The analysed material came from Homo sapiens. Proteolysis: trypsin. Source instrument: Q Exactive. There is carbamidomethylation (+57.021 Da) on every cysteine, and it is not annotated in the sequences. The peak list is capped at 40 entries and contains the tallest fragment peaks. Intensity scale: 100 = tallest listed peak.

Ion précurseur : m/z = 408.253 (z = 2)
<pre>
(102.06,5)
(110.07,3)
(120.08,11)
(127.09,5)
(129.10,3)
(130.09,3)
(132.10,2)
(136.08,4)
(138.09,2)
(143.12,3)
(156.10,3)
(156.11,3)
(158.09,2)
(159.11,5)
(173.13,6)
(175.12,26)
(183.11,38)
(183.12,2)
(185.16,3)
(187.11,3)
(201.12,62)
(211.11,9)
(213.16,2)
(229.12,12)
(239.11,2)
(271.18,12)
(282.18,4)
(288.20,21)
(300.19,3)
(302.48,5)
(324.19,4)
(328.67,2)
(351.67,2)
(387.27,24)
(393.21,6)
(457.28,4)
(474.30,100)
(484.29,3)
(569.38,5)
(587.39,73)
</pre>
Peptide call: EVLSVIR
Posterior probability: 0.99
Chemical formula: C36H66N10O11
Share of listed intensity explained: 77%
Measured neutral mass: 814.491 Da
Ions assigned:
<pre>
(102.06,5) (a_1+)
(110.07,3) (unassigned)
(120.08,11) (unassigned)
(127.09,5) (unassigned)
(129.10,3) (unassigned)
(130.09,3) (unassigned)
(132.10,2) (unassigned)
(136.08,4) (unassigned)
(138.09,2) (unassigned)
(143.12,3) (unassigned)
(156.10,3) (unassigned)
(156.11,3) (unassigned)
(158.09,2) (y_1-NH3+)
(159.11,5) (int SV-CO)
(173.13,6) (unassigned)
(175.12,26) (y_1+)
(183.11,38) (unassigned)
(183.12,2) (unassigned)
(185.16,3) (int VL-CO)
(187.11,3) (int SV)
(201.12,62) (a_2+)
(211.11,9) (b_2-H2O+)
(213.16,2) (int VL)
(229.12,12) (b_2+)
(239.11,2) (unassigned)
(271.18,12) (y_2-NH3+)
(282.18,4) (int VLS-H2O)
(288.20,21) (y_2+)
(300.19,3) (int VLS)
(302.48,5) (unassigned)
(324.19,4) (b_3-H2O+)
(328.67,2) (unassigned)
(351.67,2) (unassigned)
(387.27,24) (y_3+)
(393.21,6) (unassigned)
(457.28,4) (y_4-NH3+)
(474.30,100) (y_4+)
(484.29,3) (unassigned)
(569.38,5) (y_5-H2O+)
(587.39,73) (y_5+)
</pre>